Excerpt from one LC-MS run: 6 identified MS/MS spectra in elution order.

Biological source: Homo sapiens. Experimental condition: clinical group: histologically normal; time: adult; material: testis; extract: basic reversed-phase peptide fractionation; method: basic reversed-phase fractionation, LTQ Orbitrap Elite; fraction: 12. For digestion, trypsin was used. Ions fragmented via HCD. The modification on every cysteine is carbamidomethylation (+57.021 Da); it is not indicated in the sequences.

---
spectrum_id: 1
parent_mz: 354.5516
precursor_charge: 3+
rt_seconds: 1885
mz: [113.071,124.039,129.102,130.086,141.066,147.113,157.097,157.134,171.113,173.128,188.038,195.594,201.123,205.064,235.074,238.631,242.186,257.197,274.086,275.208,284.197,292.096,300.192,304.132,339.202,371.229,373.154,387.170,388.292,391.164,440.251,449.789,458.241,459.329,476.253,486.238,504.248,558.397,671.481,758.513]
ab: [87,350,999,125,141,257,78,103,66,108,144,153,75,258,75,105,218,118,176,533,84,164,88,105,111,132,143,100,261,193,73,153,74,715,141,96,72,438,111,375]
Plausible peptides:
1. VGM[+15.9949]SLVALKK [high, 99%]
Precursor error: +1.4 ppm; Explained intensity: 81%; Neutral mass: 1060.633 Da; Order not fixed by the main ion series: V1-G2
Matched peaks:
* 129.102 = a2
* 459.329 = y4
* 275.208 = y2
* 558.397 = y5
* 758.513 = y7
* 388.292 = y3
* 205.064 = int GM[+15.9949]
* 147.113 = y1
* 242.186 = int LK
* 391.164 = b4
* 274.086 = int GM[+15.9949]S-H2O
* 292.096 = int GM[+15.9949]S
* 373.154 = b4-H2O
* 476.253 = a5
* 371.229 = int SLVA
* 130.086 = y1-NH3
* 257.197 = y2-H2O
* 671.481 = y6
* 173.128 = int SL-CO
* 304.132 = b3
* 486.238 = b5-H2O
* 300.192 = int SLV
* 284.197 = int LVA
* 157.097 = b2
* 235.074 = int M[+15.9949]S
* 201.123 = int SL
* 440.251 = b5-CH4SO
* 504.248 = b5
* 171.113 = int VA

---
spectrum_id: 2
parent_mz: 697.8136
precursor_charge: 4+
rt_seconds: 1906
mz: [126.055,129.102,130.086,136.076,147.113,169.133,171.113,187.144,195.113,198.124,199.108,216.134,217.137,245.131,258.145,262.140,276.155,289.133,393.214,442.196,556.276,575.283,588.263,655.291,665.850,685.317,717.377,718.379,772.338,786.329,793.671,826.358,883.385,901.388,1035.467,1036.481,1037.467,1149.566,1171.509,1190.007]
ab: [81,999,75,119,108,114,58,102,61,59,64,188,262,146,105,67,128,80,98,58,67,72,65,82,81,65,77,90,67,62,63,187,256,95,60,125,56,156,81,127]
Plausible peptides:
1. SKPPPTYESEEEDKCKPMSYEEK [fairly high, 90%]
Precursor error: -0.1 ppm; Explained intensity: 62%; Neutral mass: 2787.225 Da; Order not fixed by the main ion series: S1-K2, P5-S9, E12-K14, C15-K16, S19-E21
Matched peaks:
* 129.102 = y1-H2O
* 883.385 = y7
* 216.134 = b2
* 276.155 = y2
* 1190.007 = y19^2+
* 136.076 = immonium Y
* 147.113 = y1
* 258.145 = y2-H2O
* 393.214 = b4-NH3
* 901.388 = y14^2+
* 655.291 = y5
* 1171.509 = y9
* 130.086 = y1-NH3
* 772.338 = y12^2+
* 556.276 = int PPPTY
* 685.317 = int PPPTYE
* 588.263 = int PPTYE
* 199.108 = b2-NH3
* 793.671 = y19^3+
* 786.329 = y6
* 198.124 = b2-H2O
* 442.196 = y7^2+

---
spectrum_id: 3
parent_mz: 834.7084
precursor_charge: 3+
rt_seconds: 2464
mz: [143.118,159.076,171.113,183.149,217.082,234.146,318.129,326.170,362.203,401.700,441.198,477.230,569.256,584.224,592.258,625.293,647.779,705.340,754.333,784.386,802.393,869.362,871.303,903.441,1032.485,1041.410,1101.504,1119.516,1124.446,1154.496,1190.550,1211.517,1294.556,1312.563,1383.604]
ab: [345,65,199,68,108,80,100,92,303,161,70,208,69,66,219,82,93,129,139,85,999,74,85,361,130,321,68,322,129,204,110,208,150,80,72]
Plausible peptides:
1. AVTDTHEN[+0.9840]GDLGTASETPLDDGASK [high, 99%]
Precursor error: -0.3 ppm; Explained intensity: 94%; Neutral mass: 2501.103 Da; Order not fixed by the main ion series: A1-V2, T3-H6, G9-D10, G22-A23, S24-K25
Matched peaks:
* 802.393 = y8
* 903.441 = y9
* 143.118 = a2
* 1119.516 = y11
* 1041.410 = b10
* 362.203 = y4
* 592.258 = y6
* 1211.517 = b12
* 477.230 = y5
* 1154.496 = b11
* 171.113 = b2
* 401.700 = y8^2+
* 1294.556 = b13-H2O
* 754.333 = b7
* 1032.485 = y10
* 705.340 = y7
* 1190.550 = y12
* 217.082 = int TD
* 318.129 = int TDT
* 647.779 = b13-H2O^2+
* 326.170 = int PLD
* 784.386 = y8-H2O
* 625.293 = b6
* 1312.563 = b13
* 234.146 = y2
* 869.362 = b8
* 1383.604 = b14
* 441.198 = int PLDD
* 569.256 = int PLDDGA
* 1101.504 = y11-H2O
* 159.076 = int GT

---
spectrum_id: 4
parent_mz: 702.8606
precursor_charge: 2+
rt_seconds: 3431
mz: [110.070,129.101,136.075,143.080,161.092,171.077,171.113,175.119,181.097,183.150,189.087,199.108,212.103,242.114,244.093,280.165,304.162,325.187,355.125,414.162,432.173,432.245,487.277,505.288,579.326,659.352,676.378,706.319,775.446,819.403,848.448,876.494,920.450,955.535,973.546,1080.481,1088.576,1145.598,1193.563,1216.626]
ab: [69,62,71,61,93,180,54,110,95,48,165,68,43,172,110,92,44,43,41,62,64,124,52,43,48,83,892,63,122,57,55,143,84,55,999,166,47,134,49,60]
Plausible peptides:
1. STAGDPTVPGSLFR [high, 99%]
Precursor error: +1.5 ppm; Explained intensity: 74%; Neutral mass: 1403.707 Da; Order not fixed by the main ion series: S1-T2, G10-F13
Matched peaks:
* 973.546 = y9
* 676.378 = y6
* 171.077 = b2-H2O
* 242.114 = b3-H2O
* 189.087 = b2
* 876.494 = y8
* 1145.598 = y11
* 775.446 = y7
* 175.119 = y1
* 244.093 = int AGD
* 181.097 = int PT-H2O
* 161.092 = a2
* 199.108 = int PT
* 432.173 = b5
* 414.162 = b5-H2O
* 1216.626 = y12
* 955.535 = y9-H2O
* 171.113 = int PT-CO
* 487.277 = y9^2+
* 579.326 = y5
* 1088.576 = y10

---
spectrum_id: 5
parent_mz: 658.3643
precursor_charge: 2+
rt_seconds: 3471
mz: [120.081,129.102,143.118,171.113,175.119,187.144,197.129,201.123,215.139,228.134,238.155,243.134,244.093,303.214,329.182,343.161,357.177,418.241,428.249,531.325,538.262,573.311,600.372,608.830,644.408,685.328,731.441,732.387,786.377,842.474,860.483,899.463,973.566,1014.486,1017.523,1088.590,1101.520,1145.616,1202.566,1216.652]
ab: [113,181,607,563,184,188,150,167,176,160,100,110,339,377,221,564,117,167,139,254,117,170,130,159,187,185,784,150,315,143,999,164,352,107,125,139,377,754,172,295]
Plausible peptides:
1. VAGDIESLLDRK [high, 99%]
Precursor error: -0.2 ppm; Explained intensity: 73%; Neutral mass: 1314.714 Da; Order not fixed by the main ion series: R11-K12
Matched peaks:
* 860.483 = y7
* 731.441 = y6
* 1145.616 = y10
* 143.118 = a2
* 343.161 = b4
* 171.113 = b2
* 303.214 = y2
* 973.566 = y8
* 244.093 = int AGD
* 1216.652 = y11
* 531.325 = y4
* 644.408 = y5
* 129.102 = y1-H2O
* 215.139 = int IE-CO
* 573.311 = y10^2+
* 201.123 = int SL
* 418.241 = y3
* 228.134 = b3
* 608.830 = y11^2+
* 842.474 = y7-H2O
* 1088.590 = y9
* 357.177 = int AGDI
* 243.134 = int IE

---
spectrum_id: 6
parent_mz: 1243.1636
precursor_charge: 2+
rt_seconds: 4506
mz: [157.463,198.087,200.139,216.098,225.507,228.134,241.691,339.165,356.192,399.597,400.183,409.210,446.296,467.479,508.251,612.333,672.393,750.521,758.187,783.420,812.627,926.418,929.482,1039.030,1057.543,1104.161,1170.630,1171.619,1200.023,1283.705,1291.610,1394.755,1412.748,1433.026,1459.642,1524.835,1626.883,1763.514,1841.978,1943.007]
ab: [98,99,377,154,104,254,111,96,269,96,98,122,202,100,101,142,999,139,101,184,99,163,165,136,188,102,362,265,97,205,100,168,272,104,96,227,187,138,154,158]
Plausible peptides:
1. NIQSTTNTTIQIIQEQPESLVK [fairly high, 90%]
Precursor error: +2.2 ppm; Explained intensity: 55%; Neutral mass: 2484.313 Da; Order not fixed by the main ion series: N1-I2, S4-T9, I10-Q11, E15-Q16, P17-E18, S19-K22
Matched peaks:
* 672.393 = y6
* 200.139 = a2
* 1170.630 = y10
* 356.192 = b3
* 228.134 = b2
* 1524.835 = y13
* 1283.705 = y11
* 446.296 = y4
* 1057.543 = y9
* 783.420 = y7-NH3
* 1394.755 = y12-NH3
* 929.482 = y8
* 216.098 = int QS
* 198.087 = int QS-H2O
* 339.165 = b3-NH3